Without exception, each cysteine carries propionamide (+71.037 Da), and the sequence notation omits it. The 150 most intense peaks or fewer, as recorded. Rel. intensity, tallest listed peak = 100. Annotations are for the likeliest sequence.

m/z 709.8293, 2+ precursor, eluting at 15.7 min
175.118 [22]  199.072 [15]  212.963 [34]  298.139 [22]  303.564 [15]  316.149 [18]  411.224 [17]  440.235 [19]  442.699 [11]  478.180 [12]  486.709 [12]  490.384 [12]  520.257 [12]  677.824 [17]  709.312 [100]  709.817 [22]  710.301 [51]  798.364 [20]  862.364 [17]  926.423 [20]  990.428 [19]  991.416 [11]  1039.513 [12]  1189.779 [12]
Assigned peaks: 175.118 [y1]; 199.072 [b2-18]; 298.139 [b3-18]; 316.149 [b3]; 411.224 [b4-18]; 440.235 [y4]; 677.824 [parent-64^2]; 798.364 [y7-64]; 862.364 [y7]; 926.423 [y8-64]; 990.428 [y8]; 1039.513 [y9-64]
Sequence: ESVLQM[+15.9949]M[+15.9949]QAGHR (0.90)
Monoisotopic mass: 1417.6442 Da | Mass error: -0.1 ppm | Cleavages seen: 5 of 11 | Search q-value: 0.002 | Species: Bos taurus | Measured neutral mass: 1417.644 Da | Residues the ladder does not order: E1-V3, M6-Q8, A9-H11

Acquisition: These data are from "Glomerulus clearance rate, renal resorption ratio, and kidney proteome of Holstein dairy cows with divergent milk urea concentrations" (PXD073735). The sample under study is from Bos taurus. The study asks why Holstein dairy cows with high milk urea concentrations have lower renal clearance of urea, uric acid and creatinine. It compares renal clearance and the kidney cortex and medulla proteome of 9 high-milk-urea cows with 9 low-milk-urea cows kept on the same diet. Recorded for this sample: strain: German Holstein; material: kidney cortex and medulla; medium: total mixed ration, 15% crude protein. Peptides were produced with trypsin as the protease. The peptides were measured on Q Exactive HF.